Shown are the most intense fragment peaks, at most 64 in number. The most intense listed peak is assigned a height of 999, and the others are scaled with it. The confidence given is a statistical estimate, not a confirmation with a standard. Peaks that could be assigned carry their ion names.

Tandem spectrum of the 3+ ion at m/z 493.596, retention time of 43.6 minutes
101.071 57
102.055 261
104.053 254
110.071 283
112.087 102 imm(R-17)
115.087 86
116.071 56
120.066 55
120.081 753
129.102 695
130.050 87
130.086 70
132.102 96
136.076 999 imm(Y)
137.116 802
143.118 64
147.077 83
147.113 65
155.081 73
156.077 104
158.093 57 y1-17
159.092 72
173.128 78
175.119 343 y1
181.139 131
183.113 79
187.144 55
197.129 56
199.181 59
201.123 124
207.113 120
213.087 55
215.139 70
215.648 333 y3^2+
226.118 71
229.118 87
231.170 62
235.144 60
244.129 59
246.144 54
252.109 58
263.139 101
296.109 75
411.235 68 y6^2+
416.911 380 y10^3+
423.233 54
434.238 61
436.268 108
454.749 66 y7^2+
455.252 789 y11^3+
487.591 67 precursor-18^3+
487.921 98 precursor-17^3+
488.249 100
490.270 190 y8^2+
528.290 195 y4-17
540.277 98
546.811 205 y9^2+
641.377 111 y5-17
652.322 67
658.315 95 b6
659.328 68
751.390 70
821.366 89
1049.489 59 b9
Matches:
- N[+0.9840]DRLASYLDRVR	99%
Mods: deamidation on N1
Molecular formula: C62H103N21O21
Calculated mass: 1477.7637 Da
Share of listed intensity explained: 40%
Cleavages seen: 8 of 11
Source protein: Keratin, type I cytoskeletal 18 (KRT18, P05783)
Taxon: Homo sapiens
Stretches of unproven order: Y7-D9, R10-V11

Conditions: Source organism: Homo sapiens. Experimental condition: strain: MCF-7; material: cell lysate; method: SILAC, Q Exactive; silac pair: MCF-7 vs MCF-7 control. Ions fragmented via HCD.